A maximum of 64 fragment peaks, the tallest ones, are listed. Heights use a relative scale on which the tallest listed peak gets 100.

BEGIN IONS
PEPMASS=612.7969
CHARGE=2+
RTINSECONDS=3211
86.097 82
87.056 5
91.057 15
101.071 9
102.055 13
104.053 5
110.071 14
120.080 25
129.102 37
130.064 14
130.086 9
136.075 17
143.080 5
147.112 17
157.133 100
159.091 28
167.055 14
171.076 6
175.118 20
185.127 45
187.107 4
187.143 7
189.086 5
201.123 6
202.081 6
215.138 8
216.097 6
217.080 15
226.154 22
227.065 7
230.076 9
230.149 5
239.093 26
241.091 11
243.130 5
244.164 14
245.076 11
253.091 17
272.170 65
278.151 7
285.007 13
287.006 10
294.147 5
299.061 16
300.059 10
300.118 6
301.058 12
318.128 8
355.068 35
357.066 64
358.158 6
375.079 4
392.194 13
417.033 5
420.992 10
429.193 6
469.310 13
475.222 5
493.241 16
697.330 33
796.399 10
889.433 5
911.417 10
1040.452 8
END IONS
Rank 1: ALEDVGFTNMK
Estimated confidence: confident, 99%
Calculated mass: 1223.5856 Da
Cleavages seen: 8 of 10
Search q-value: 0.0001
Protein: 4-hydroxy-3-methylbut-2-en-1-yl diphosphate synthase (flavodoxin) (ispG, A0A0K2G879)
Location: 162-172
Species: Nitrospira moscoviensis
Stretches of unproven order: A1-L2, G6-F7
Annotation:
* 147.112 = y1
* 278.151 = y2
* 392.194 = y3
* 493.241 = y4
* 697.330 = y6
* 796.399 = y7
* 911.417 = y8
* 185.127 = b2
* 429.193 = b4
* 129.102 = y1-H2O
* 130.086 = y1-NH3
* 157.133 = a2
* 358.158 = internal LED
* 86.097 = immonium L/I
* 87.056 = immonium N
* 102.055 = immonium E
* 104.053 = immonium M
* 120.080 = immonium F

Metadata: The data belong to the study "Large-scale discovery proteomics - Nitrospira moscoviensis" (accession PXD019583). The specimen is from Nitrospira moscoviensis. The sample: run type: fraction series; strain: M-1; genome: NZ_CP011801.1; material: cells; medium: NOB mineral salts medium with nitrite; setting: membrane bioreactor, steady state; extract: soluble protein fraction, high pH reversed-phase fractionated; fraction: high pH fraction 4. Enzyme: trypsin. Instrument for these spectra: Q Exactive.